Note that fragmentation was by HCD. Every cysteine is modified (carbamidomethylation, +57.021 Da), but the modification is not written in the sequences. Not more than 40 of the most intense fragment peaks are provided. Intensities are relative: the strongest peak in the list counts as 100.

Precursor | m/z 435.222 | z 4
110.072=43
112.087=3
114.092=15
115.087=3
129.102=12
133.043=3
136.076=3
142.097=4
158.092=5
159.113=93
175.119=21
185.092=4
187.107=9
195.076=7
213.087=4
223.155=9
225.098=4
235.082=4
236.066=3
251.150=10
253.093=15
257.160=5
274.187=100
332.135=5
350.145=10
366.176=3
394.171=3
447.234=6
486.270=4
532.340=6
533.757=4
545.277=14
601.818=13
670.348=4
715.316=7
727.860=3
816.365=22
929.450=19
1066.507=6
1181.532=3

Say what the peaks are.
{"274.19": "y2", "159.11": "a2", "110.07": "imm(H)", "175.12": "y1", "253.09": "internal DH", "545.28": "y9^2+", "601.82": "y10^2+", "350.15": "internal PDH", "251.15": "internal HL", "223.16": "internal HL-CO", "187.11": "b2", "447.23": "y11^3+", "257.16": "y2-NH3", "158.09": "y1-NH3", "670.35": "y11^2+", "486.27": "y4", "185.09": "internal PD-CO", "225.10": "internal DH-CO", "213.09": "internal PD", "133.04": "imm(C(cam))", "727.86": "y12^2+", "366.18": "internal DHL", "112.09": "imm(R-NH3)"}

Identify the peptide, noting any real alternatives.
  SVPDHLTSCVRPDVR, probability 99%

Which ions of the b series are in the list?
b2.

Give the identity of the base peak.
The signal at m/z 274.187 corresponds to y2, namely the last 2 residues (VR), charge 1+.